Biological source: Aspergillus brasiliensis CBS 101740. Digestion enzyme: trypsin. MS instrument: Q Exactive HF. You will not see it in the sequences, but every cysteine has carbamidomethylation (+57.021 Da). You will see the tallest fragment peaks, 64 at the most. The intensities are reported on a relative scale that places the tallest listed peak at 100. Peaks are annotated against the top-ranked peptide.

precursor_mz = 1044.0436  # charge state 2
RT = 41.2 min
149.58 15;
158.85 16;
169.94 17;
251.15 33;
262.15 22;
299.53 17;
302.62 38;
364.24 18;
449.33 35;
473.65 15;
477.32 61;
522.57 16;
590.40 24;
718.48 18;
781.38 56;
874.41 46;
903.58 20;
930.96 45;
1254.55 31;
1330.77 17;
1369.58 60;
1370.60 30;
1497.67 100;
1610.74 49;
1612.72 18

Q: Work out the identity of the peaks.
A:
internal LH	251.15
y2	262.15
internal ILH	364.24
b4	477.32
b5	590.40
y6	781.38
y14²⁺	874.41
y15²⁺	930.96
y10	1254.55
y11	1369.58
y12	1497.67
y13	1610.74

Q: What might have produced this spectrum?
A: IILHLKDEQTDYLNESR
Confidence in the match: almost certain, 99%
Alternatives: none